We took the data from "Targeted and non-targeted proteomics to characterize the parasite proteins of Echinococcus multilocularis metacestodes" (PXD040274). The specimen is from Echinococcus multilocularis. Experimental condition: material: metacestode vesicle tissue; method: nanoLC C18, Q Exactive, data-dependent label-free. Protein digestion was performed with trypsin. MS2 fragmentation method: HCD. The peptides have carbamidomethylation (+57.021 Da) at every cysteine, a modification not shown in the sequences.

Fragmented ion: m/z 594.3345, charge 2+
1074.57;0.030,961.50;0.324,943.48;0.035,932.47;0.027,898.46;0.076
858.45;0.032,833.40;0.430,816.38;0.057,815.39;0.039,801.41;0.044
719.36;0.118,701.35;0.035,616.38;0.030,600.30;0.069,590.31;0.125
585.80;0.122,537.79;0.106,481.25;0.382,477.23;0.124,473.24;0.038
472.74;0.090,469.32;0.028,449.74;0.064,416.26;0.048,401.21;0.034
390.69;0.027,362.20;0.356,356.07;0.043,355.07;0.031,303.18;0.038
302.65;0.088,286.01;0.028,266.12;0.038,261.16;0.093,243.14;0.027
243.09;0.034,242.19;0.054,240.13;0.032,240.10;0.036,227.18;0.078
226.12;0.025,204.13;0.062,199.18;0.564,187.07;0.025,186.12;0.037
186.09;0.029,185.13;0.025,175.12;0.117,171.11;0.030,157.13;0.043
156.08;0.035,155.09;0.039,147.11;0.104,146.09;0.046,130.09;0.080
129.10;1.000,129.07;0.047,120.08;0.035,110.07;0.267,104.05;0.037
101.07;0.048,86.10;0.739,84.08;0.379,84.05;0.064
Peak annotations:
84.05: immonium E-H2O
84.08: immonium K-NH3
86.10: immonium L/I
129.10: y1-H2O+
130.09: y1-NH3+
147.11: y1+
186.12: y2-H2O+
199.18: a2+
204.13: y2+
227.18: b2+
242.19: int. IK
243.14: y3-H2O+
261.16: y3+
362.20: y4+
469.32: b4+
472.74: y9-NH3++
477.23: y5+
481.25: y9++
537.79: y10++
590.31: y6+
701.35: y7-H2O+
719.36: y7+
815.39: y8-H2O+
816.38: y8-NH3+
833.40: y8+
961.50: y9+
1074.57: y10+
Putative peptide: IIKNELDTGGK, 99%
Elemental formula: C51H90N14O18; Calculated mass: 1186.6558 Da; Precursor mass error: -1.1 ppm; Intensity explained: 75%; Backbone bonds with an ion: 10 of 10; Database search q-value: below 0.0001; From protein: Acetyl-coenzyme A synthetase (EmuJ_000817300, A0A068YEE1); Location: 478-488; Residues the ladder does not order: none